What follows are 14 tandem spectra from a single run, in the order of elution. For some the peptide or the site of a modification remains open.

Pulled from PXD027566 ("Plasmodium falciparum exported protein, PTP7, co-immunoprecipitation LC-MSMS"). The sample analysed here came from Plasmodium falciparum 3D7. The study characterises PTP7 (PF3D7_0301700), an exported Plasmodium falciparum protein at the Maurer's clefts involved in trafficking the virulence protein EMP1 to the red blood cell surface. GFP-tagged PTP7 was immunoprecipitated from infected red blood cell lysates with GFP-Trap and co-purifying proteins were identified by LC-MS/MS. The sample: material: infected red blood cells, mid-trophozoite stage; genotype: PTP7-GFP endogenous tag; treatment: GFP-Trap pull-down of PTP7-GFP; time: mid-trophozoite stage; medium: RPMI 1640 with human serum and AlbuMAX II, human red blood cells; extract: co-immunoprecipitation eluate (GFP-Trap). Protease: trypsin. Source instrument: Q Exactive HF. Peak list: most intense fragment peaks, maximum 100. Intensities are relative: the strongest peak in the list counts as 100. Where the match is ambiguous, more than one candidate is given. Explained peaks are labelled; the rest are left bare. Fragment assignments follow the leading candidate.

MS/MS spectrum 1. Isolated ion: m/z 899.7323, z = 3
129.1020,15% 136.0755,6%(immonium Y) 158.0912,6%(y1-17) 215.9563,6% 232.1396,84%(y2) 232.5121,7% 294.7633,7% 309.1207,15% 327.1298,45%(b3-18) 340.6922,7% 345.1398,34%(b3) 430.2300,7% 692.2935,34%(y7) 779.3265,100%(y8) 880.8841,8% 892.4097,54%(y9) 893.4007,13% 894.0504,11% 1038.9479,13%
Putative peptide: ESQLYKNNSDGSTENHLSGSNSDGR with an M+1 precursor (uncertain)

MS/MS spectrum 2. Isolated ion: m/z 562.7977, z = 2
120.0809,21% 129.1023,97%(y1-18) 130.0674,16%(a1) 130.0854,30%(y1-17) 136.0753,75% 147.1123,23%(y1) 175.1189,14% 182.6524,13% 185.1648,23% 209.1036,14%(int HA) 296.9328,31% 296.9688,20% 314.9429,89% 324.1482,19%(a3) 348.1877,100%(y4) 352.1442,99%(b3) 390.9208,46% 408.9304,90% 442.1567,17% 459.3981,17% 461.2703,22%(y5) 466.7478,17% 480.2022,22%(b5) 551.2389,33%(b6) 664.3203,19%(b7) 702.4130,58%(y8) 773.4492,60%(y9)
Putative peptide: [+26.0157]-MGHAGALISGGK (probable)
Calculated mass: 1123.5808 Da | Cleavages seen: 7 of 11 | Protein: Succinate--CoA ligase [ADP-forming] subunit alpha, mitochondrial (PF3D7_1108500, Q8IIR8) | Position in protein: 280-291

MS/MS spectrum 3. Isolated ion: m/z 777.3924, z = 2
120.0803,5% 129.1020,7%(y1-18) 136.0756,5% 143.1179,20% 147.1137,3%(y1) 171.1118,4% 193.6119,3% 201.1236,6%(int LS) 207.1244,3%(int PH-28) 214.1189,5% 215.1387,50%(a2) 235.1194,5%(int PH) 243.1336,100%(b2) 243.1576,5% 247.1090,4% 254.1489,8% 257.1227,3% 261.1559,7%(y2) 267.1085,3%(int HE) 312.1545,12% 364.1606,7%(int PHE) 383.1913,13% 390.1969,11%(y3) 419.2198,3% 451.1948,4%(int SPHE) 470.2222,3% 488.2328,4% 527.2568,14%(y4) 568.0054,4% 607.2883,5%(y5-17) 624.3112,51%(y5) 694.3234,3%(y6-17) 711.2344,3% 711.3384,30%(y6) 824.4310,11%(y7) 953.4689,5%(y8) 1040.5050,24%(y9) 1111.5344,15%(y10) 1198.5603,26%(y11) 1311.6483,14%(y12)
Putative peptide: IELSASEISPHENK (secure)
Calculated mass: 1552.7733 Da | Cleavages seen: 12 of 13 | Protein: CCAAT-box DNA binding protein subunit B (PF3D7_0716300, Q8IBT7) | Position in protein: 24-37

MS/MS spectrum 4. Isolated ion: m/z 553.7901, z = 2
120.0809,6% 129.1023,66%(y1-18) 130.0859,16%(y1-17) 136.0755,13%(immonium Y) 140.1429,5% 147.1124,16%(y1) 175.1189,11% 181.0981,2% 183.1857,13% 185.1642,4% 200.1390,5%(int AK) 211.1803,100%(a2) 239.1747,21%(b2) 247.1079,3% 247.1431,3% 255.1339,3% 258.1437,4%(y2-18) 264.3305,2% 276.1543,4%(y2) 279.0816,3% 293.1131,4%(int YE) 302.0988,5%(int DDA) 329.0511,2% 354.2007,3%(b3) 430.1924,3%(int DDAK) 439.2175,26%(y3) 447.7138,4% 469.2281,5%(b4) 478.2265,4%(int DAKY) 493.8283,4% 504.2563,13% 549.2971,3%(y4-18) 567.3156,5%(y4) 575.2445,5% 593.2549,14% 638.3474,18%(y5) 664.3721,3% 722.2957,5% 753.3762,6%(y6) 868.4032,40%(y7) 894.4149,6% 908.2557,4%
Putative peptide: [+26.0157]-VLDDAKYEK (favoured)

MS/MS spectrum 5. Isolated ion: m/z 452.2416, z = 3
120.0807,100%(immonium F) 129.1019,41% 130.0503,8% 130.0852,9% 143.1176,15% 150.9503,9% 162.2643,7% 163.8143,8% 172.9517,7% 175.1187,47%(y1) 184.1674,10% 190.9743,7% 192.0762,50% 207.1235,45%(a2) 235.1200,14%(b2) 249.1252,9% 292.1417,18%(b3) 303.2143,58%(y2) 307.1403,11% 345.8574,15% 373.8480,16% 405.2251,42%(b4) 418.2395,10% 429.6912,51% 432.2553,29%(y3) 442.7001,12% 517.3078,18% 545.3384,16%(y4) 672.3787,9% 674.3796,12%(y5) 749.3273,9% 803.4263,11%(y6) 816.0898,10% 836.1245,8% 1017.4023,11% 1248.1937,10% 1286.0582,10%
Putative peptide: [+26.0157]-AHGLFEEIEKR (probable)
Calculated mass: 1353.7041 Da | Cleavages seen: 9 of 10 | Protein: Uncharacterized protein (PF3D7_0702500, Q8IC42) | Position in protein: 93-103

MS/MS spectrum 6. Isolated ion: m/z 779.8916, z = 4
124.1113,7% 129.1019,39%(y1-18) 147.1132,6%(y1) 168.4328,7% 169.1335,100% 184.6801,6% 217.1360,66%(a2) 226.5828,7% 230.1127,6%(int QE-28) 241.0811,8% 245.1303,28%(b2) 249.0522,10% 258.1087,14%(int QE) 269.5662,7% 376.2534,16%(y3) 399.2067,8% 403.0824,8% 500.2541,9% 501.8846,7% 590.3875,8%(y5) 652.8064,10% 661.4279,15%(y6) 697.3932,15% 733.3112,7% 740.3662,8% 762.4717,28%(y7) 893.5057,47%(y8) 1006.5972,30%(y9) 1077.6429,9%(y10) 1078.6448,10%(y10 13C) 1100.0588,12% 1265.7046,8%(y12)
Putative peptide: LMQESTNISNDKAGDGTSSTALMTATITKK with an M+2 precursor (probable)
Calculated mass: 3113.5220 Da | Cleavages seen: 10 of 29 | Protein: 60 kDa chaperonin (PF3D7_1232100, Q8I0V3) | Position in protein: 139-168

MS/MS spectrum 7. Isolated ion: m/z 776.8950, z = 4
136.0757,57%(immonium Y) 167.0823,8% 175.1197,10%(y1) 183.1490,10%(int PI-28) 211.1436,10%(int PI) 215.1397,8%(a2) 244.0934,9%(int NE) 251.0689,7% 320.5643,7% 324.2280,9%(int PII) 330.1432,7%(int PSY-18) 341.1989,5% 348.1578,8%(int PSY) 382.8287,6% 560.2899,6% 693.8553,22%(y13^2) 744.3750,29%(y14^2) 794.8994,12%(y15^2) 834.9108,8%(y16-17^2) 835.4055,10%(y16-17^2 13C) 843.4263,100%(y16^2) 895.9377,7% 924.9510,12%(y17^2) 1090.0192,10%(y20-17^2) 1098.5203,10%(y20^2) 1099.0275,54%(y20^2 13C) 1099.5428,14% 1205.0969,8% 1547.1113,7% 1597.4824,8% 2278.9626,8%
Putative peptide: EINEPIIVPSYYPTTGPNPNTHGPPSRR with an M+1 precursor (probable); or EIN[+0.9840]EPIIVPSYYPTTGPNPNTHGPPSRR (outside chance)
Calculated mass: 3102.5523 Da | Cleavages seen: 7 of 27 | Protein: Early transcribed membrane protein 10.2 (PF3D7_1033200, Q8IJ76) | Position in protein: 281-308

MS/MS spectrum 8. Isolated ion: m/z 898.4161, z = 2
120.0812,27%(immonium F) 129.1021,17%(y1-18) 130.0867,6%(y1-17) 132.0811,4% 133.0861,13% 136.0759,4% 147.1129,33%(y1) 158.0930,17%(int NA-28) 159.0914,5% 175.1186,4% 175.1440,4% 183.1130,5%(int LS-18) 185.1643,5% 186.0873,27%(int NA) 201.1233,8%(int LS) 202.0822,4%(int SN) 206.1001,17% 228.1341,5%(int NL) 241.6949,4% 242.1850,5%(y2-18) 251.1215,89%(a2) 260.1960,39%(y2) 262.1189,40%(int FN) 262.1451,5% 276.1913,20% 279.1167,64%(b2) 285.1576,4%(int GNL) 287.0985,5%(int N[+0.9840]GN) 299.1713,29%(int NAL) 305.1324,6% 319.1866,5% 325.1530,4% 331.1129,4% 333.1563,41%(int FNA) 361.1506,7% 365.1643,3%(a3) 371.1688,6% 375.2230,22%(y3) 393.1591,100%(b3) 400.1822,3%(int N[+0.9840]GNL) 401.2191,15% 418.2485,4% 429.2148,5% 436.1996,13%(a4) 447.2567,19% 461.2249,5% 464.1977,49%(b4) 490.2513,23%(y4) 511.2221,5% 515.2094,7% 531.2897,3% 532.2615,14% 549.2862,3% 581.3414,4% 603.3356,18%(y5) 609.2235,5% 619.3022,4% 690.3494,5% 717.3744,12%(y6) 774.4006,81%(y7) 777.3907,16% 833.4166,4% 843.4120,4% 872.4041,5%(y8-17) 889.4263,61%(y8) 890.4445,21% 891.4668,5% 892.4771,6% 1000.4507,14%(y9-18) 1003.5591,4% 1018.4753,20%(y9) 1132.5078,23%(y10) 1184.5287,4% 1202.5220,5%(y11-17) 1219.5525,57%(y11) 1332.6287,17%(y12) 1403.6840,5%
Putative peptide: MFNALSNEN[+0.9840]GNLDDLK (secure)
Calculated mass: 1794.8094 Da | Cleavages seen: 14 of 15 | Protein: Translocon component PTEX150 (PF3D7_1436300, Q8ILA1) | Position in protein: 361-376

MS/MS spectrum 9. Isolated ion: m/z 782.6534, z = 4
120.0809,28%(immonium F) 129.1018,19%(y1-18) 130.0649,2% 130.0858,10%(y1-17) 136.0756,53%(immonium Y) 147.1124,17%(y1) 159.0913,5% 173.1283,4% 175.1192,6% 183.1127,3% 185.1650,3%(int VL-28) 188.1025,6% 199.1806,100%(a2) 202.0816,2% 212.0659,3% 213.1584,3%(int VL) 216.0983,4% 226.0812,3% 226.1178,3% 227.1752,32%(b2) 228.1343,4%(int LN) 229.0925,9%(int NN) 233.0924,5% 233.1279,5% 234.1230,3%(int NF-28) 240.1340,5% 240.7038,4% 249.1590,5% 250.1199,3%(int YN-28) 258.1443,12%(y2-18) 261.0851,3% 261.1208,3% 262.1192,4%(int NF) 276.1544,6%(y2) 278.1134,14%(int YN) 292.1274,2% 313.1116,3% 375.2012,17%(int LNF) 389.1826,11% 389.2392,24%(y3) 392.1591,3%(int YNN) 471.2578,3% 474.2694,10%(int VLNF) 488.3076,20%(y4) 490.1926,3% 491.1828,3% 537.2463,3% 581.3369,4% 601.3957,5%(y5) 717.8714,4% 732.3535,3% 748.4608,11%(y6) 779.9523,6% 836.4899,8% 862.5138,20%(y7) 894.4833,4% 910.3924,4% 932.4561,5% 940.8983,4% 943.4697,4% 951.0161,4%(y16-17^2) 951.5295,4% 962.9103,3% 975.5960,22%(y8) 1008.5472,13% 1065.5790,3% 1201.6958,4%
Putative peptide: IIYNNNFDDVNKKDDENVLNFLVLEK with an M+2 precursor (probable)
Calculated mass: 3124.5717 Da | Cleavages seen: 9 of 25 | Protein: Aminopeptidase P (APP, A0A144A2H0) | Position in protein: 269-294

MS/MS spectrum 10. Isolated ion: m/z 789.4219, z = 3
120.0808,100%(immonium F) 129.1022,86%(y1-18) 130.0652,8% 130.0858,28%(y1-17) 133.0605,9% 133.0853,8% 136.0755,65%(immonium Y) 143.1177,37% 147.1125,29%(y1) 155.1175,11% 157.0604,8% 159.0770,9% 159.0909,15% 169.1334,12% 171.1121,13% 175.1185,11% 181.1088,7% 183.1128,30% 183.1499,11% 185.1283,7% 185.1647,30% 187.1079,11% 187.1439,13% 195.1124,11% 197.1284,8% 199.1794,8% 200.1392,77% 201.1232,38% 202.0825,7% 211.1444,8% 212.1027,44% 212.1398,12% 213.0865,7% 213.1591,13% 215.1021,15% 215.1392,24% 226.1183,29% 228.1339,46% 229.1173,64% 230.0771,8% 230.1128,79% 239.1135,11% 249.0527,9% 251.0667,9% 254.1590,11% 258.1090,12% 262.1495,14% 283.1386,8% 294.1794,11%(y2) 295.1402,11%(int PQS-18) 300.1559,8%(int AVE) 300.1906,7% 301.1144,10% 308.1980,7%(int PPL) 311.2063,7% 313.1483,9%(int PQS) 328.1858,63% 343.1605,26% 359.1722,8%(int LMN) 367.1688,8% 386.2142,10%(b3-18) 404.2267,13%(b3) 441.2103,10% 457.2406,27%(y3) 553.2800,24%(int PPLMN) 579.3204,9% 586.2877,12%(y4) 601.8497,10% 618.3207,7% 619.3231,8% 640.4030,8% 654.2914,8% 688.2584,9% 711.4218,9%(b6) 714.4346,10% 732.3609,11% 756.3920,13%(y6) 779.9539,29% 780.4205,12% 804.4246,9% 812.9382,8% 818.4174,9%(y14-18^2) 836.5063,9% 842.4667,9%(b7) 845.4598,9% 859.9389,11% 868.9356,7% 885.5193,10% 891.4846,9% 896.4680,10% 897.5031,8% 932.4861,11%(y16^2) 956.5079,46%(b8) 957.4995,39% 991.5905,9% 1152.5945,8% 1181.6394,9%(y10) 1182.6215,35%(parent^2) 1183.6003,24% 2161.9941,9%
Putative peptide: KFQPPLMNINPQSLAVEYFK with an M+2 precursor (probable)
Calculated mass: 2363.2348 Da | Cleavages seen: 11 of 19 | Protein: ribose-phosphate diphosphokinase (PF3D7_1327800, Q8IE40) | Position in protein: 320-339

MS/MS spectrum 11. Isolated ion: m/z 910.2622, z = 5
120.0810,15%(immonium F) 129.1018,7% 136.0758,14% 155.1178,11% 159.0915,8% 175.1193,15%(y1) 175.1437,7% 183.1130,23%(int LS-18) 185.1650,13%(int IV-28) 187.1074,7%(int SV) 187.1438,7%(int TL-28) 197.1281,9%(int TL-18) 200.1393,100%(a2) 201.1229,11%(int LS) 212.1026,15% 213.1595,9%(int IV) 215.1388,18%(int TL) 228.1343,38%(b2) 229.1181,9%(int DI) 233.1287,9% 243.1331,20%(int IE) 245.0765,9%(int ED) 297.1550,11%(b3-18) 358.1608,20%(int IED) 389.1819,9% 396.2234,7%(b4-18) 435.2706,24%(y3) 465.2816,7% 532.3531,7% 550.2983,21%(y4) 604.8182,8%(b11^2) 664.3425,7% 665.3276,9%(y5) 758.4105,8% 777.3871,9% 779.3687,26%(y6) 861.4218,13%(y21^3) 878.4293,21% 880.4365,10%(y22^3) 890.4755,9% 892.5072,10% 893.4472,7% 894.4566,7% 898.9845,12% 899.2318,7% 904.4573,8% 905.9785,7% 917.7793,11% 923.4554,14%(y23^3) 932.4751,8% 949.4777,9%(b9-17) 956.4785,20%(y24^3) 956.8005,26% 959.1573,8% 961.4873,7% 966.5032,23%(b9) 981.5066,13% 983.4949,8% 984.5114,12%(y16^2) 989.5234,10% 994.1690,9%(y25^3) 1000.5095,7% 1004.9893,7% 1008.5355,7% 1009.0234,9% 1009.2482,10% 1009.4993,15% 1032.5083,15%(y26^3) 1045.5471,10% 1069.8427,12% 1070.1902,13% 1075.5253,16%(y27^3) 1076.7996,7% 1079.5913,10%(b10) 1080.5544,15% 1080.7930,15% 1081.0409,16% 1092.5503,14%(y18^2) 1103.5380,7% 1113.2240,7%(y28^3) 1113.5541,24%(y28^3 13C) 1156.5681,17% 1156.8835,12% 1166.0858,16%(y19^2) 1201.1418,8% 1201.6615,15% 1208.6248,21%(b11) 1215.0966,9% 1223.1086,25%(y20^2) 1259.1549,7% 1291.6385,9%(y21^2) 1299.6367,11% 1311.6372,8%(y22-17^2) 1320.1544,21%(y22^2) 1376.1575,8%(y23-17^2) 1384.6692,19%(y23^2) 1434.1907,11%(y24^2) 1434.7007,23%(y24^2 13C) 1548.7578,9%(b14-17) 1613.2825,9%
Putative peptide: NLSVVHSTQIEIEDIVEGHNFSETLTRAKFEELNDDLFR with an M+2 precursor (secure)
Calculated mass: 4544.2460 Da | Cleavages seen: 20 of 38 | Protein: Endoplasmic reticulum chaperone BIP (PF3D7_0917900, Q8I2X4) | Position in protein: 295-333

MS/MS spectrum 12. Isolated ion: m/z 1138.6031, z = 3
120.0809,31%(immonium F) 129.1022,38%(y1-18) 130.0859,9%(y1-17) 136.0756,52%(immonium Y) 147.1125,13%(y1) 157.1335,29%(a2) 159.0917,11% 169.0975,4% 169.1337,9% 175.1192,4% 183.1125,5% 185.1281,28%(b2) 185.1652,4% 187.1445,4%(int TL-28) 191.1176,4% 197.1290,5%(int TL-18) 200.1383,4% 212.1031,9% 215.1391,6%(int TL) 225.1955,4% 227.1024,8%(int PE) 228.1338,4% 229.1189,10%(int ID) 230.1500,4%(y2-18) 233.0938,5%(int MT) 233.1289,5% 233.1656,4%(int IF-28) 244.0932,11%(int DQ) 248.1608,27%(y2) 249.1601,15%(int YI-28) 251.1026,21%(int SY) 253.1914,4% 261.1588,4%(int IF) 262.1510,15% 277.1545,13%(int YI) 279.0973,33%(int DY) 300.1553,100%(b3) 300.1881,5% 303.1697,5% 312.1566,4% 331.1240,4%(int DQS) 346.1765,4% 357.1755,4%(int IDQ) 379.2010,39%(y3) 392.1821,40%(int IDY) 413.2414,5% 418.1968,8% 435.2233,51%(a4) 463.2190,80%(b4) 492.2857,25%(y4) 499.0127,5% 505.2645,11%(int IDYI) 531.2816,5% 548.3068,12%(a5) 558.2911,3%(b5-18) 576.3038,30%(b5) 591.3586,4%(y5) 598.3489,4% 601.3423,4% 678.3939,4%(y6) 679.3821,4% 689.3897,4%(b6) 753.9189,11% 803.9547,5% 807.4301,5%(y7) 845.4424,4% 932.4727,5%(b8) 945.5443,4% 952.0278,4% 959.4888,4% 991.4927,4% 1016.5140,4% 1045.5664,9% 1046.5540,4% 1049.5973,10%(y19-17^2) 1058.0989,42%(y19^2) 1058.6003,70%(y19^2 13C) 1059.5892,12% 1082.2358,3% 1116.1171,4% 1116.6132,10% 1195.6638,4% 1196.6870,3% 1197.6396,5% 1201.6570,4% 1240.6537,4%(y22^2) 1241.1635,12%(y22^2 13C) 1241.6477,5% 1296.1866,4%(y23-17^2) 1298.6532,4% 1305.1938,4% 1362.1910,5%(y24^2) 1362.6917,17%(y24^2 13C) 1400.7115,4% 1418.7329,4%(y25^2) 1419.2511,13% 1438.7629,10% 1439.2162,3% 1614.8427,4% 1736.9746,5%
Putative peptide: AIDYIIDQSYDPELGARPTLIFIESVIMTK with an M+2 precursor (probable)
Calculated mass: 3410.7683 Da | Cleavages seen: 14 of 29 | Protein: Heat shock protein 101 (PF3D7_1116800, Q8IIJ8) | Position in protein: 843-872

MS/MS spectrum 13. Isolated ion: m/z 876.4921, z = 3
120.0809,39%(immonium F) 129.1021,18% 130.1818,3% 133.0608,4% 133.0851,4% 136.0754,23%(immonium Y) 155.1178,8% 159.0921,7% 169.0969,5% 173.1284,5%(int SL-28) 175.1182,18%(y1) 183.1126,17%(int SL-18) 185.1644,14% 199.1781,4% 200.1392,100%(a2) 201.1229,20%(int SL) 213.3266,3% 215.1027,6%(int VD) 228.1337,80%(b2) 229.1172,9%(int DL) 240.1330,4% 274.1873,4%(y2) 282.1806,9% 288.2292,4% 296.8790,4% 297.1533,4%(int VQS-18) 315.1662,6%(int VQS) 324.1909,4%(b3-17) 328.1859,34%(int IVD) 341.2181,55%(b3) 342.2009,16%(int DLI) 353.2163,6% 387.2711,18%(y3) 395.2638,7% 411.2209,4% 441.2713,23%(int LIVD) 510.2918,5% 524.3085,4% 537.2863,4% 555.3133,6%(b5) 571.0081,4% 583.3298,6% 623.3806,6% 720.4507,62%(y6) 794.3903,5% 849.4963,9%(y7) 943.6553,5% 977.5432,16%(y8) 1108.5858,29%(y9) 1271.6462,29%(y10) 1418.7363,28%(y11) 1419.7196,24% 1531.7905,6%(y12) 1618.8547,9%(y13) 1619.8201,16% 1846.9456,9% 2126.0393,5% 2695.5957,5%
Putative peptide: NLIVDLIVQSLFYMQEPHVIVR with an M+1 precursor (probable)
Calculated mass: 2625.4353 Da | Cleavages seen: 14 of 21 | Protein: V-type proton ATPase subunit E, putative (PF3D7_0934500, Q8I2H3) | Position in protein: 114-135

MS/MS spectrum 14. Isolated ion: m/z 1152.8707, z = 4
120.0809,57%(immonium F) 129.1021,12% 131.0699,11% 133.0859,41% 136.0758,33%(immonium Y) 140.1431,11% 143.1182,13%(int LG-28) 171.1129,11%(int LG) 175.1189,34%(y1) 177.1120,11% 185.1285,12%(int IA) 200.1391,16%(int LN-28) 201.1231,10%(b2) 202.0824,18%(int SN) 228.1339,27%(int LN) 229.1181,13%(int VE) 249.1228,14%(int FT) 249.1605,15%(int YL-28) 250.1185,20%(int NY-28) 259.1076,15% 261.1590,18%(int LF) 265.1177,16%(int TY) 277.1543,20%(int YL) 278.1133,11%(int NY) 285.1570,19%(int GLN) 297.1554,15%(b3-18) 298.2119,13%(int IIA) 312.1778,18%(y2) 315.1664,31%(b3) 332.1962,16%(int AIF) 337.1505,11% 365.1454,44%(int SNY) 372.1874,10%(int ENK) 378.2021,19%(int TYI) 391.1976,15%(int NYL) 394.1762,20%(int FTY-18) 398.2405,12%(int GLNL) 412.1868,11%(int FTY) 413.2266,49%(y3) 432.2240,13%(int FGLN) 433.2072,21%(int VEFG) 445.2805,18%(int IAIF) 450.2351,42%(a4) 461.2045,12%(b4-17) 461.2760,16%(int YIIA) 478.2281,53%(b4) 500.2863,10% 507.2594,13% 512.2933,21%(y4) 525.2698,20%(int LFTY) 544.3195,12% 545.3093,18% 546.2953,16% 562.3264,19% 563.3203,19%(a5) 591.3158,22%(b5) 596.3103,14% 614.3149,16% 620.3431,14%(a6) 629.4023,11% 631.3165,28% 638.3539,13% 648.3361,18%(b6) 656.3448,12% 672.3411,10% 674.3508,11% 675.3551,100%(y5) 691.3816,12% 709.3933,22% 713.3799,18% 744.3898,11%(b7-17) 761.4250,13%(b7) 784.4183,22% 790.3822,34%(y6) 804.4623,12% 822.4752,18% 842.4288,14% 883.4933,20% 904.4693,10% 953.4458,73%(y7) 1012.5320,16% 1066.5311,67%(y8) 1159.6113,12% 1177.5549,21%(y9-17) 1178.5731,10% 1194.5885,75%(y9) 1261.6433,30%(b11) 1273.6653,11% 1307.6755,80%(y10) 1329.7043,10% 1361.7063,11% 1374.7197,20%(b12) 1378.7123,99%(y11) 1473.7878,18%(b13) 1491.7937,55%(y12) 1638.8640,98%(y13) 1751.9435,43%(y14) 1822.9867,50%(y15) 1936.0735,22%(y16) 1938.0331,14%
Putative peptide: ISNYLGIENKELVEFGLNLFTYIIAIFLALQIYDYVTHR with an M+2 precursor (favoured); or ISNYLGIENKELVEFGLN[+0.9840]LFTYIIAIFLALQIYDYVTHR with an M+1 precursor (outside chance)
Protein: Small exported membrane protein 1 (PF3D7_0702400, Q8IC43) | Position in protein: 62-100